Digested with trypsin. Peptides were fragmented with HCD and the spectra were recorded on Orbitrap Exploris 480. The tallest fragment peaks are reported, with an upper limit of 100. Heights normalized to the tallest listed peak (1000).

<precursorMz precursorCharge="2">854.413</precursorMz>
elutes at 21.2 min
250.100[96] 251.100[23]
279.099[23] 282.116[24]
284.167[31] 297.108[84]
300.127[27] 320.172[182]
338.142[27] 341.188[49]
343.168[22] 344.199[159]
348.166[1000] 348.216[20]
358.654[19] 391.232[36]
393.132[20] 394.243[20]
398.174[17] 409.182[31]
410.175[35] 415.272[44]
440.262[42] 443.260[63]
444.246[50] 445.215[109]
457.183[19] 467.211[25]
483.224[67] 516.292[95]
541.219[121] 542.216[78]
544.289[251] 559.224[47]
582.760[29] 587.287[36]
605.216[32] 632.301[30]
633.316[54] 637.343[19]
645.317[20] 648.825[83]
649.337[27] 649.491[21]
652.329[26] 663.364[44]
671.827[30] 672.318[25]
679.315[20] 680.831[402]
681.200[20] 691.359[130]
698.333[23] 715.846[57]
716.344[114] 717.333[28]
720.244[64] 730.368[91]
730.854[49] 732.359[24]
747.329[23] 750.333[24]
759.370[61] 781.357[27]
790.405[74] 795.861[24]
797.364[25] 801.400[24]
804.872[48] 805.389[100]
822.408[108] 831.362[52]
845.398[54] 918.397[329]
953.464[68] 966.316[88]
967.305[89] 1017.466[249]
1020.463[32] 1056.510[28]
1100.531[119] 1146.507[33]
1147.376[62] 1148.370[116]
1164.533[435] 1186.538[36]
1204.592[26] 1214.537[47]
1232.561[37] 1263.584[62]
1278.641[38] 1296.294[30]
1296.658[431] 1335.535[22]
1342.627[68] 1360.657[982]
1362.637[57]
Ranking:
1) [-17.0265]-QHVPVFVSDEM[+15.9949]VGHK: almost certain, 99%
Elemental formula: C76H114N20O23S; Matched intensity: 69%; Bond coverage: 13 of 14; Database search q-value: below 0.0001; Neutral mass: 1706.811 Da; Stretches of unproven order: Q1-H2
Identified fragments: y2 (284.167); a3 (320.172); y3 (341.188); int PVF (344.199); b3 (348.166); y4 (440.262); b4 (445.215); a5 (516.292); b5 (544.289); y10++ (582.760); y5 (587.287); y11++ (632.301); a6 (663.364); y12-H2O++ (671.827); y12-NH3++ (672.318); y12++ (680.831); b6 (691.359); y6-H2O (698.333); y6 (716.344); y13++ (730.368); b14++ (781.357); prec-CH4SO++ (822.408); y7 (831.362); prec-H2O++ (845.398); y8 (918.397); y9-CH4SO (953.464); y9 (1017.466); y10-CH4SO (1100.531); y10-H2O (1146.507); y10 (1164.533); y11 (1263.584); y12-CH4SO (1296.658); y12-H2O (1342.627); y12 (1360.657)